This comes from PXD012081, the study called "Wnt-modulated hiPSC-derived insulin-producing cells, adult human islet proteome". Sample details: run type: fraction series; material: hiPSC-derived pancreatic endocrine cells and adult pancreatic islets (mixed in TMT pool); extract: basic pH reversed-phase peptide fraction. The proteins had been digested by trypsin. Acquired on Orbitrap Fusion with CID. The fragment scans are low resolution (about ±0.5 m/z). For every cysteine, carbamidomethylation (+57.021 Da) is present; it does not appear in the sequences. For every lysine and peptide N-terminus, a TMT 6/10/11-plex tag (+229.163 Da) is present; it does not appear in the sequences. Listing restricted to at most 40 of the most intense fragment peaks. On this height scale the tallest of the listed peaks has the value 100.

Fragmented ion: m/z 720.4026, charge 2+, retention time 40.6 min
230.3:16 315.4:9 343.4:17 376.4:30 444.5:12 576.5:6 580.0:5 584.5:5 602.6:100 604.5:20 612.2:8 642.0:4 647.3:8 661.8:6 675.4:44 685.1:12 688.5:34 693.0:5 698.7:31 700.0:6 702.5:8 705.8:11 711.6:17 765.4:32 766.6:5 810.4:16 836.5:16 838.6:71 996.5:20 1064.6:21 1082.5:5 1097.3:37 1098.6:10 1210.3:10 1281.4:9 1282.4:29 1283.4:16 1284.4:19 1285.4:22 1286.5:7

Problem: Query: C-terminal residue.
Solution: Lysine (K)

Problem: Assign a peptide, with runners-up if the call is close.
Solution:
  LTCAYPEK - high, 99%

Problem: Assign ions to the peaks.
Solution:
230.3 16 ?
315.4 9 a1
343.4 17 b1
376.4 30 y1
444.5 12 b2
576.5 6 a3
580.0 5 ?
584.5 5 y3-H2O
602.6 100 y3
604.5 20 b3
612.2 8 ?
642.0 4 ?
647.3 8 ?
661.8 6 ?
675.4 44 b4
685.1 12 ?
688.5 34 ?
693.0 5 ?
698.7 31 ?
700.0 6 ?
702.5 8 ?
705.8 11 ?
711.6 17 precursor-H2O(2+)
765.4 32 y4
766.6 5 ?
810.4 16 ?
836.5 16 y5
838.6 71 b5
996.5 20 y6
1064.6 21 b7
1082.5 5 ?
1097.3 37 y7
1098.6 10 ?
1210.3 10 ?
1281.4 9 ?
1282.4 29 ?
1283.4 16 ?
1284.4 19 ?
1285.4 22 ?
1286.5 7 ?

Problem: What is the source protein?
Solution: Trophoblast glycoprotein (TPBG, Q13641), residues 321 to 328.

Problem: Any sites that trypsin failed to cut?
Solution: No site was missed.